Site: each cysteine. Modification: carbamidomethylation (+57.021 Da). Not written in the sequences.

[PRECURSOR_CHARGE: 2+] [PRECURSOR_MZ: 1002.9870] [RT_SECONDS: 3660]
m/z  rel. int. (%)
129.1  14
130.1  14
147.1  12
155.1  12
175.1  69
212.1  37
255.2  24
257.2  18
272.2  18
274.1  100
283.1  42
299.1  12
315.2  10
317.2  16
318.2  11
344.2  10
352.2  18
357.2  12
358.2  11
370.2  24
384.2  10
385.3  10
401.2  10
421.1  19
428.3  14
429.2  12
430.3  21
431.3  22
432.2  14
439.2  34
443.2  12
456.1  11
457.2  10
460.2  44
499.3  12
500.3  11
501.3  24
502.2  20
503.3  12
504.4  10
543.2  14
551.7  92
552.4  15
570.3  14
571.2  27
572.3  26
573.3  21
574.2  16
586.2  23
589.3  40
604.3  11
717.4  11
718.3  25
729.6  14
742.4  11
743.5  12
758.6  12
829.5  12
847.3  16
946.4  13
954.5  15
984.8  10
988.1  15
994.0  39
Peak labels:
155.1	b2
175.1	y1
212.1	b3
255.2	a4
274.1	y2
283.1	b4
352.2	b5-H2O
370.2	b5
439.2	b6-H2O
457.2	b6
460.2	y4
551.7	y9++
586.2	b7-H2O
589.3	y5
604.3	b7
717.4	b8
718.3	y6
847.3	y7
946.4	y8
954.5	y18++
994.0	precursor-H2O++
Proposed sequence: [+26.0157]-AGGASSFLADRVEEEGEVR (prob. 0.90)
Modifications: an acetaldehyde adduct on the N-terminus; Precursor error: +2.3 ppm; Share of listed intensity explained: 53%; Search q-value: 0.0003; Observed mass: 2003.959 Da

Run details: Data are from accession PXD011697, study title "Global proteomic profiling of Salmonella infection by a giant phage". The sample under study is from Salmonella phage SPN3US. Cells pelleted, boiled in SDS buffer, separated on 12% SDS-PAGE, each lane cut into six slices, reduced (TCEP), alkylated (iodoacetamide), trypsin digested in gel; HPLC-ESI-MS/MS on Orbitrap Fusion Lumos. Conditions of this sample: material: cells; medium: M9CA medium with glucose. The enzyme used for digestion was trypsin. Analysis was carried out on Orbitrap Fusion Lumos. Fragment masses are of low resolution, good to about 0.5 m/z.